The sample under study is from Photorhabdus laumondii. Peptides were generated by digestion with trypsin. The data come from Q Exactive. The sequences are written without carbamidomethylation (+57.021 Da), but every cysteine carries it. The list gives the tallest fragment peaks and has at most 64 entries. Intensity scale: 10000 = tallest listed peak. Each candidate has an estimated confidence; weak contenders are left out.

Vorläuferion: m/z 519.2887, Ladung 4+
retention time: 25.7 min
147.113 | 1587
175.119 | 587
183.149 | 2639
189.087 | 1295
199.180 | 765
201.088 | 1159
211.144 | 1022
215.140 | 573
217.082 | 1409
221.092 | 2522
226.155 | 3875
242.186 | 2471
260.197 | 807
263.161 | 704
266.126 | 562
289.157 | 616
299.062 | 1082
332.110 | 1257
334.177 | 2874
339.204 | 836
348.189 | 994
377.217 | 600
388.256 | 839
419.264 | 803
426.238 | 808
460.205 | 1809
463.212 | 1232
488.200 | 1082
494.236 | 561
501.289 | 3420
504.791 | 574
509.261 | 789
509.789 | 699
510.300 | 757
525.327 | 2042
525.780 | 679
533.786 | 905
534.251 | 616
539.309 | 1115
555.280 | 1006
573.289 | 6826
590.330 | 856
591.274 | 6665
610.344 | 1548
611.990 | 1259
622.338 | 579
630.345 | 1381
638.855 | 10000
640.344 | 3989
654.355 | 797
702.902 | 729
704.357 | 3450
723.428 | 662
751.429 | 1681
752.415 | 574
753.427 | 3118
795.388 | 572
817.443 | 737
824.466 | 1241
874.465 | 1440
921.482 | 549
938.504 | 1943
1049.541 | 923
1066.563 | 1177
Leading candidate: LKSEDPKPIQNALDHQLK
Match confidence: very strong, 99%
PTMs: none
Molecular formula: C91H152N26O29
Theoretical neutral mass: 2073.1219 Da
Mass error: +1.8 ppm
Bonds covered: 15 of 17
Protein: Protoheme IX biogenesis protein HemY (hemY, A0A6L9JJ19)
Protein positions: 305-322
Protein's organism: Photorhabdus laumondii
Order taken from the database: S3-D5
Peak labels: 638.86 y11++, 573.29 b5, 640.34 y5, 226.16 internal PK, 501.29 y13+++, 753.43 y6, 183.15 internal PI-CO, 242.19 b2, 938.50 y8, 460.21 internal KSED, 751.43 y13++, 147.11 y1, 217.08 internal SE, 630.35 y11-NH3++, 189.09 internal SE-CO, 332.11 internal SED, 824.47 y7, 1066.56 y9, 211.14 internal PI, 555.28 b5-H2O, 1049.54 y9-NH3, 533.79 y9++, 590.33 y10++, 388.26 y3, 339.20 internal PIQ, 426.24 y11+++, 260.20 y2, 654.36 y17+++, 702.90 y12++, 263.16 y4++, 377.22 y6++, 622.34 y5-H2O, 504.79 b9++, 266.13 internal HQ, 494.24 internal LDHQ, 921.48 y8-NH3